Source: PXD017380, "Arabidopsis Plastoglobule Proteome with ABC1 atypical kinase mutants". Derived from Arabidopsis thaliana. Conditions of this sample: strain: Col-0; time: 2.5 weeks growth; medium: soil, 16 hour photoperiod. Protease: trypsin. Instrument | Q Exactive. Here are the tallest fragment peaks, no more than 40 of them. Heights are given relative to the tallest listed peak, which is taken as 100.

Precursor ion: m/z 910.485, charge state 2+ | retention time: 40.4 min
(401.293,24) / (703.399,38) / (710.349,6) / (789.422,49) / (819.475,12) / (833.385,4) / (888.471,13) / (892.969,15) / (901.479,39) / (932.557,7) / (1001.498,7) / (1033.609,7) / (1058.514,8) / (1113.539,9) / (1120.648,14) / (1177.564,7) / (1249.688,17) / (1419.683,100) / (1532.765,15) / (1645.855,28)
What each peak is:
mz,ion
401.293,y3 +LLR
819.475,y7
932.557,y8 +L
1033.609,y9 +T
1120.648,y10 +S
1249.688,y11 +E
703.399,y12^2 +R
789.422,y14^2 +GD
1001.498,b9
1058.514,b10 +G
1419.683,b13 +FVD
710.349,b13^2
1532.765,b14 +L
1645.855,b15 +L
901.479,precursor-H2O^2
Interpretation: LEGDRESTLGFVDLLR [confident]
Modifications: none
Chemical formula: C79H130N22O27
Theoretical neutral mass: 1818.9476 Da
Matched intensity: 88%
Bonds covered: 11 of 15
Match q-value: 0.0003
Protein match: Ribulose bisphosphate carboxylase large chain (rbcL, O03042)
Species: Arabidopsis thaliana
Measured neutral mass: 1818.955 Da
Residues whose order the peaks leave open: L1-E2, G3-D4, F11-D13